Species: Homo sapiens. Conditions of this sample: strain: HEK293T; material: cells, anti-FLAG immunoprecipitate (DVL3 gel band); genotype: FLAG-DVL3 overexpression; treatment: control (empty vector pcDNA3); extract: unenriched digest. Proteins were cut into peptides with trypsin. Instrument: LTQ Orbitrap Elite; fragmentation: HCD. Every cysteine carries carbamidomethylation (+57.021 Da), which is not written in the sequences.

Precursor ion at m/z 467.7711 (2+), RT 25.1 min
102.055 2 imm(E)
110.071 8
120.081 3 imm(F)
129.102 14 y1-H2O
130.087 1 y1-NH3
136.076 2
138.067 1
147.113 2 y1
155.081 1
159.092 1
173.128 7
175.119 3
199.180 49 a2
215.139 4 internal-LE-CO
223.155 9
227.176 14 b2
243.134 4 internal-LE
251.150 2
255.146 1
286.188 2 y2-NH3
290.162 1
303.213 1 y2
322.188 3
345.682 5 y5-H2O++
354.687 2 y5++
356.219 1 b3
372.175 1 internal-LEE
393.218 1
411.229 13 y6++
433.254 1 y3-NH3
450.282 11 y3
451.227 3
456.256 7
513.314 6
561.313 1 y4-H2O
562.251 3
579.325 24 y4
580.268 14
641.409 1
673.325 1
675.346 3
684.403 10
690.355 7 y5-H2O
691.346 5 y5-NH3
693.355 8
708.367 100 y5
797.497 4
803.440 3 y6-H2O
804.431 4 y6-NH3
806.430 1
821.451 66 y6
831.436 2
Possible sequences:
* ILEEFRK (fairly high, 90%)
Formula: C43H71N11O12
Theoretical neutral mass: 933.5284 Da
Explained intensity: 76%
Order not shown by the fragments: none